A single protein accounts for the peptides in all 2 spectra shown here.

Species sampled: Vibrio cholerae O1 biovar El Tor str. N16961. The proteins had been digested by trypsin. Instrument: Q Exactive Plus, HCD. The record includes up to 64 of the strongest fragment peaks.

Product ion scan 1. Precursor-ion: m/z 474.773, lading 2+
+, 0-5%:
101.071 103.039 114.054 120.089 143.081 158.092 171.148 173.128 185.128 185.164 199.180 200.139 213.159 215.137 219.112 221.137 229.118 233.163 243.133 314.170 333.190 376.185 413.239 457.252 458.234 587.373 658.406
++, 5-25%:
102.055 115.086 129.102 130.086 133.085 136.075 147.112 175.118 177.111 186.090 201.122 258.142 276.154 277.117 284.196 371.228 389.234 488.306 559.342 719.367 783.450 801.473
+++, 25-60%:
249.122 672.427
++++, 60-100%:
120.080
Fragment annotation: 102.06: Imm-E, 120.08: Imm-F, 129.10: y1-18, 130.09: y1-17, 147.11: y1, 185.13: internal LA, 185.16: internal VL-28, 213.16: internal VL, 215.14: internal EL-28, 243.13: internal EL, 249.12: a2, 258.14: y2-18, 276.15: y2, 277.12: b2, 284.20: internal LAV, 314.17: internal ELA, 371.23: y3-18, 389.23: y3, 413.24: internal ELAV, 488.31: y4, 559.34: y5, 672.43: y6, 801.47: y7
Possible peptides: {"FELAVLEK": 0.99}

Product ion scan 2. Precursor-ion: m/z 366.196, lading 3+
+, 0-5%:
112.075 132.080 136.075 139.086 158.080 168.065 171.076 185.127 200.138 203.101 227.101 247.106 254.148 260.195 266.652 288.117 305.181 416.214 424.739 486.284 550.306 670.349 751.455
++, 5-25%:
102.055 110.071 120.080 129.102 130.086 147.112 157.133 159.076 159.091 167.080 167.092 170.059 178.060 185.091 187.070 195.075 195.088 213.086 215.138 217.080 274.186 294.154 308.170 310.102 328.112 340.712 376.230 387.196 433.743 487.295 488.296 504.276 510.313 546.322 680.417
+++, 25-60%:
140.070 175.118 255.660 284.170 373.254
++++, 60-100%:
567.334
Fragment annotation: 102.06: a1, 110.07: Imm-H, 157.13: internal AI-28, 159.08: internal DA-28, 167.09: internal GH-28, 175.12: y1, 185.13: internal AI, 187.07: internal DA, 195.09: internal GH, 203.10: a2, 213.09: b2-18, 217.08: internal TD, 255.66: y4^2+, 274.19: y2, 284.17: y5^2+, 288.12: internal TDA, 294.15: internal GHV, 308.17: internal IGH, 328.11: b3-18, 340.71: y6^2+, 373.25: y3, 376.23: y7^2+, 424.74: y8-18^2+, 433.74: y8^2+, 510.31: y4, 550.31: y5-17, 567.33: y5, 680.42: y6, 751.46: y7
Possible peptides: {"ETDAIGHVVR": 0.99}

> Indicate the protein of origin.
Ribosome-binding ATPase YchF (ychF, Q9KQ20).

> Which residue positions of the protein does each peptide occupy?
ETDAIGHVVR (116-125), FELAVLEK (180-187).

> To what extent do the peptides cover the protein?
18 of its 383 residues (5%).